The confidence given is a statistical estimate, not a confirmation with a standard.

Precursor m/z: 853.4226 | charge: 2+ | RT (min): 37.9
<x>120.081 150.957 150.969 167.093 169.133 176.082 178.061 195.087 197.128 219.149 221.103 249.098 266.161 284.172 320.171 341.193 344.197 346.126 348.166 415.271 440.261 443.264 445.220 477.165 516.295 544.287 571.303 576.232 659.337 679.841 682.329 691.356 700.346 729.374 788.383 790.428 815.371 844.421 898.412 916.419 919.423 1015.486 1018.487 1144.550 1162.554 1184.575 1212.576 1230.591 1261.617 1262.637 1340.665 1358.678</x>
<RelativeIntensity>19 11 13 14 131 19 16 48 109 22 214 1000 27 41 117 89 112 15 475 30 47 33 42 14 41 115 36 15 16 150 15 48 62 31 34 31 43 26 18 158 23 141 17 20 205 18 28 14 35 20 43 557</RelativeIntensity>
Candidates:
- [Gln->pyro-Glu]-QHVPVFVTDEMVGHK (99%)
Modified residues: cyclisation to pyroglutamate on the N-terminus; Matched intensity: 94%
Peak annotations: b2 (249.098); y12 (1358.678); b3 (348.166); a2 (221.103); y10 (1162.554); y8 (916.419); y12++ (679.841); y9 (1015.486); internal-VP-CO (169.133); a3 (320.171); b5 (544.287); internal-PVF (344.197); internal-VP (197.128); y3 (341.193); y6 (700.346); internal-GH (195.087); b6 (691.356); y4 (440.261); y7 (815.371); y12-H2O (1340.665); b4 (445.220); a5 (516.295); y2 (284.172); y5 (571.303); y11 (1261.617); internal-VPVF (443.264); b7 (790.428); y13++ (729.374); y2-H2O (266.161); precursor-H2O++ (844.421); y10-H2O (1144.550); F immonium (120.081); y8-H2O (898.412); internal-PVFVTD (659.337); internal-TDE (346.126); y6-H2O (682.329); internal-GH-CO (167.093); internal-TDEM (477.165)

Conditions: The sample: method: data-dependent acquisition. Cleavage enzyme: trypsin. Fragmentation was done with HCD.